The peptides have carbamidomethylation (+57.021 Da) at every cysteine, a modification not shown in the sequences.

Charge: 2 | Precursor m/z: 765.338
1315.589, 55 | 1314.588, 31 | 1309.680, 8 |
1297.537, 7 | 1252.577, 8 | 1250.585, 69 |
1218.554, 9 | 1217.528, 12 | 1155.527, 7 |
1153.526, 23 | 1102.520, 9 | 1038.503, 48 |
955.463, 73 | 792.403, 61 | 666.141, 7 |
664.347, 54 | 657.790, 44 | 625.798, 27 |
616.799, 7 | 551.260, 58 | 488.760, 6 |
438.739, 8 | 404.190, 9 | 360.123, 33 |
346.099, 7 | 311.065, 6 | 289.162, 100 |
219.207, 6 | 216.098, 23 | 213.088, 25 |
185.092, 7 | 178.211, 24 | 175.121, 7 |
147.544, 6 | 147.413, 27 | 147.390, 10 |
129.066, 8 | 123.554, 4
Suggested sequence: TNPDM(ox)YQLFDNR
Est. probability: 0.99
Modifications: oxidation on M5
Chemical formula: C65H96N18O23S
Share of listed intensity explained: 77%
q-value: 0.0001
Measured neutral mass: 1528.661 Da
Interpreted peaks:
- y1, 175.121
- internal-PD-CO, 185.092
- internal-PD, 213.088
- b2, 216.098
- y2, 289.162
- internal-PDM(ox), 360.123
- y3, 404.190
- y4, 551.260
- y10-CH4SO++, 625.798
- y10++, 657.790
- y5, 664.347
- y6, 792.403
- y7, 955.463
- y8-CH4SO, 1038.503
- y8, 1102.520
- y9-CH4SO, 1153.526
- y9, 1217.528
- y10-CH4SO, 1250.585
- y10-NH3, 1297.537
- y10, 1314.588

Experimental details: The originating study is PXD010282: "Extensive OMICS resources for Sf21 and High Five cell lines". The study covers Spodoptera frugiperda and Trichoplusia ni. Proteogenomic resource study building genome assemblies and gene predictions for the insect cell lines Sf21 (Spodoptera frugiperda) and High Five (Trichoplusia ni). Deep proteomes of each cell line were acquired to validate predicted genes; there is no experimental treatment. Recorded for this sample: strain: High Five; material: cells; extract: tryptic peptides, high pH reversed-phase prefractionated; method: MaxQuant Andromeda peak list, HCD FTMS. The sample was digested using trypsin. Charge deconvolution was applied to those fragments whose charge was readable.